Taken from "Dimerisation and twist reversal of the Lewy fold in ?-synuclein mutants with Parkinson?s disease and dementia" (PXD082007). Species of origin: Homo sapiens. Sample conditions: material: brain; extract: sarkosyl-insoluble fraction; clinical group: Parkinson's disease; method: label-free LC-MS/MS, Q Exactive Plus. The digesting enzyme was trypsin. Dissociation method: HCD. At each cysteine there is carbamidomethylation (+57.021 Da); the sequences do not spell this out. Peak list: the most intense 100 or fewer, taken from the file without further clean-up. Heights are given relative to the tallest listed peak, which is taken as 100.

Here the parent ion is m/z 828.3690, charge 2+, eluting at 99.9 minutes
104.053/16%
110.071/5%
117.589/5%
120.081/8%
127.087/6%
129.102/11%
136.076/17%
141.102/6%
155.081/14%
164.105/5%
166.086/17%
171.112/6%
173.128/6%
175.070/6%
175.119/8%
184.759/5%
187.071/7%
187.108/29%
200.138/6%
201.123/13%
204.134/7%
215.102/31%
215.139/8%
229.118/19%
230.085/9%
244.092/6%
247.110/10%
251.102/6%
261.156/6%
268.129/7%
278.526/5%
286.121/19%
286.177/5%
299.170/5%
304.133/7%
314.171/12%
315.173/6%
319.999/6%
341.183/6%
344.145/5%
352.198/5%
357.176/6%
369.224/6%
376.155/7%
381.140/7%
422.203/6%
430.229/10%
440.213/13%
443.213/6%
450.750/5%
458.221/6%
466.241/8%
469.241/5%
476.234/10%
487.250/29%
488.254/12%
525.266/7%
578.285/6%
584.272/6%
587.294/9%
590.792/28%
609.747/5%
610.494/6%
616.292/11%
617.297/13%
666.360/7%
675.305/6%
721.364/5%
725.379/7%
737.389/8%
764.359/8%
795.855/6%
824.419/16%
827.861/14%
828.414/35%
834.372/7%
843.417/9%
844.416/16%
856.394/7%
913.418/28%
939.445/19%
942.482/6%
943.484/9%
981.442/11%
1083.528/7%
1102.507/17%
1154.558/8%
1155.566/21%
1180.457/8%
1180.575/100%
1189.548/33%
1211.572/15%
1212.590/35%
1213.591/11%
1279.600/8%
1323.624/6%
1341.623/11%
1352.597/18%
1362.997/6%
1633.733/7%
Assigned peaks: 104.053 -> imm. M, 136.076 -> imm. Y, 155.081 -> b2-H2O, 175.119 -> y1, 286.121 -> b3-H2O, 304.133 -> b3, 466.241 -> y3, 666.360 -> y5, 737.389 -> y6, 824.419 -> y7, 939.445 -> y8, 1102.507 -> y9, 1189.548 -> y10, 1352.597 -> y11
Top hit: ATMYSYDSASIQYR
ID confidence: 99%
Not ruled out: none
Chemical formula: C72H106N18O25S | Intensity explained: 18% | Backbone bonds with an ion: 9 of 13 | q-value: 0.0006 | Organism: Homo sapiens | Precursor neutral mass: 1654.723 Da